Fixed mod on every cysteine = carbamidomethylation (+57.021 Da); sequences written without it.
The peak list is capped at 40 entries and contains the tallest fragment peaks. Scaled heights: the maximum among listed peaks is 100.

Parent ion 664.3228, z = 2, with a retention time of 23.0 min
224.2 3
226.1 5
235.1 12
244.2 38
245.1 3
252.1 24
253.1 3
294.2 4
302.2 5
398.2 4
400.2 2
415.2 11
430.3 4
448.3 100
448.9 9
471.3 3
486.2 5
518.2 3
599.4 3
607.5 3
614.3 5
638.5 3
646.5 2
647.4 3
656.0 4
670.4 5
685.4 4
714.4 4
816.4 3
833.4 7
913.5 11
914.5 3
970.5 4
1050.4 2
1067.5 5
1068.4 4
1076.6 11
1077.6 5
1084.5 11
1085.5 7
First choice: NHYAQANGIDPK, almost certain, 99%
PTMs: none; Molecular formula: C57H86N18O19; Precursor mass error: -0.5 ppm; Cleavages seen: 7 of 11; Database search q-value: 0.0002; Observed mass: 1326.631 Da; Order not shown by the fragments: N7-D10, P11-K12
Assigned peaks: 244.2 y2 | 714.4 y7 | 913.5 y9 | 1076.6 y10 | 607.5 y11^2+ | 252.1 b2 | 415.2 b3 | 486.2 b4 | 614.3 b5 | 685.4 b6 | 1084.5 b10 | 226.1 y2-H2O | 448.3 y9-H2O^2+ | 235.1 b2-NH3 | 398.2 b3-NH3 | 1067.5 b10-NH3 | 224.2 a2 | 914.5 y9 isotope | 1068.4 b10-NH3 isotope | 1077.6 y10 isotope | 1085.5 b10 isotope

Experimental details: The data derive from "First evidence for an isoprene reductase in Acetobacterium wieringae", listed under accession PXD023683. The sample: organism: enrichment culture (Acetobacterium wieringae and Comamonas sp.); material: cells; medium: H2/bicarbonate minimal medium; treatment: isoprene; time: 10 days. The peptides result from digestion with trypsin. Spectra were recorded on Orbitrap Fusion Lumos using HCD fragmentation. Fragment masses are of low resolution, good to about 0.5 m/z.